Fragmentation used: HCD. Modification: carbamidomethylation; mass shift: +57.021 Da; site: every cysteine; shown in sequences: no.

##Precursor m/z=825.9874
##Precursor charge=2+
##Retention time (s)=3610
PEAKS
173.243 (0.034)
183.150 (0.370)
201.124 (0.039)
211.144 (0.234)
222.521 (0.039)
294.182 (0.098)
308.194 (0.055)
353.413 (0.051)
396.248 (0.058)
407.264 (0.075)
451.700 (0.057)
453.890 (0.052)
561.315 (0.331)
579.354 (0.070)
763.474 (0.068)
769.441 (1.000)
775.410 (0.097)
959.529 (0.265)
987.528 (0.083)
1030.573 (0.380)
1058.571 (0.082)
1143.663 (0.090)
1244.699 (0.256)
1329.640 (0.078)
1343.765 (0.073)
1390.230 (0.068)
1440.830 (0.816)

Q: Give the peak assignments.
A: a2+ at 183.150; int VT at 201.124; b2+ at 211.144; int PPV at 294.182; b3+ at 308.194; b4+ at 407.264; y4+ at 561.315; int PPVTLA at 579.354; b8+ at 763.474; y14++ at 769.441; y6+ at 775.410; y8+ at 959.529; y9+ at 1030.573; y10+ at 1143.663; y11+ at 1244.699; y12+ at 1343.765; y13+ at 1440.830

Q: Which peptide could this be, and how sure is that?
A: {"LPPVTLAALVDSWLR": "almost certain, 99%"}

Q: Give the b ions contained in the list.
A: b2, b3, b4 and b8.

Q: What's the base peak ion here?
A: The ion y14++ accounts for m/z 769.441: the last 14 residues (PPVTLAALVDSWLR), charge 2+.